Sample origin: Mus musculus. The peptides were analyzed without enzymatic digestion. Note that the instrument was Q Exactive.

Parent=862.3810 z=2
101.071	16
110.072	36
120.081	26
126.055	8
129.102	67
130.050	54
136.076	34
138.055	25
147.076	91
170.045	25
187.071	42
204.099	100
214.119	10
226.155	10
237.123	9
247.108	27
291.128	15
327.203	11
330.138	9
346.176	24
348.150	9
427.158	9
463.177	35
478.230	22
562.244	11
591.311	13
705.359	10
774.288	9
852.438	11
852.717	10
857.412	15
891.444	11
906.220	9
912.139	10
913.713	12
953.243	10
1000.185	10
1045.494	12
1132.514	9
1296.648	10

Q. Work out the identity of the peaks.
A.
147.076 → y1
204.099 → y2
291.128 → y3
348.150 → y4
463.177 → y5
562.244 → y6
478.230 → b4
591.311 → b5
705.359 → b6
130.050 → y1-NH3
187.071 → y2-NH3
330.138 → y4-H2O
247.108 → b2-H2O
346.176 → b3-H2O
237.123 → a2
214.119 → internal-VN
327.203 → internal-VNI
101.071 → imm(Q)
136.076 → imm(Y)

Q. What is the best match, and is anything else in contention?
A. YTVNINGNDGNVDGSGQ
Estimated confidence: 99%